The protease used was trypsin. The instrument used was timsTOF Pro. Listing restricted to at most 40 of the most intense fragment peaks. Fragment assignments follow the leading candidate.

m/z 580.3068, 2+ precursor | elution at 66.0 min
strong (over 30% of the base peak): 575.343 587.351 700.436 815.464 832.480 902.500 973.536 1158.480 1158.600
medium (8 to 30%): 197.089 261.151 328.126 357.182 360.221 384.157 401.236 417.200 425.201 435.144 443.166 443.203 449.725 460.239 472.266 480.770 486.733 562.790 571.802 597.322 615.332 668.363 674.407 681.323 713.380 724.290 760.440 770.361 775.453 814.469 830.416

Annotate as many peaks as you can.
261.151: y2 +NK
360.221: y3 +V
587.351: y5 +LN
700.436: y6 +L
815.464: y7 +D
902.500: y8 +S
973.536: y9 +A
571.802: p-NH3++

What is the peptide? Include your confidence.
WASDLLNVNK
Reliability: 99%

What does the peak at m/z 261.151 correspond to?
m/z 261.151 = y2; the last 2 residues (NK), charge 1+.